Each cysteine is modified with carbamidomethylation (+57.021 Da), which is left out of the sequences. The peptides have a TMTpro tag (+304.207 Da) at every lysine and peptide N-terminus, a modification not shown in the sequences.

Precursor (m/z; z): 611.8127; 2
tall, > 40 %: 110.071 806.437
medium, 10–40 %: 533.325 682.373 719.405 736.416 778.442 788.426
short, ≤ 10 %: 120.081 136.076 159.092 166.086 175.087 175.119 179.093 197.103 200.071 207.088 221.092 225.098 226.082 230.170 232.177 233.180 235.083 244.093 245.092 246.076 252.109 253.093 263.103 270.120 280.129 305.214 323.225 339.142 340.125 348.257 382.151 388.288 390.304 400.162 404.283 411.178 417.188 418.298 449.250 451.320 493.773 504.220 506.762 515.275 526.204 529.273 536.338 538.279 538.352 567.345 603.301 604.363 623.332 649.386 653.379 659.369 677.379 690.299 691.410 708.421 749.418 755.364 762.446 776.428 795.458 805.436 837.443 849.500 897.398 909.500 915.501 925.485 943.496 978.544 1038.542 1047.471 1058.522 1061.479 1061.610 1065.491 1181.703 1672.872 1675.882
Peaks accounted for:
110.071 → immonium H
806.437 → b4
533.325 → b2
788.426 → b4-18
719.405 → b3
778.442 → a4
418.298 → b1
915.501 → a5
691.410 → a3
252.109 → int. HN
417.188 → y3
225.098 → int. SH
305.214 → cleaved tag
943.496 → b5
925.485 → b5-18
159.092 → immonium W
263.103 → y2-17
120.081 → immonium F
197.103 → int. SH-28
529.273 → b6(2+)
280.129 → y2
390.304 → a1
207.088 → int. SH-18
400.162 → y3-17
504.220 → y4
166.086 → y1
339.142 → int. SHN
526.204 → int. DWSH
690.299 → y5
603.301 → precursor-17(2+)
411.178 → int. WSH
Proposed peptides:
* LDWSHNF - 99%
Modifications: only the fixed ones
Theoretical neutral mass: 1221.6103 Da
Error: +0.4 ppm
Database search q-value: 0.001
Neutral mass: 1221.611 Da
Cleavage: one end was not made by the enzyme
Residues the ladder does not order: none

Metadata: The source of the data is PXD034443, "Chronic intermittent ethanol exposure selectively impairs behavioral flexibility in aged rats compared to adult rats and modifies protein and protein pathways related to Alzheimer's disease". The sample originates from Rattus norvegicus. Recorded for this sample: material: hippocampus; time: aged (70 weeks old at start); tmt mix: ethanol gavage and water gavage rats; fraction: 4. Digestion of the proteins employed trypsin. The experiment used Q Exactive HF as its mass spectrometer.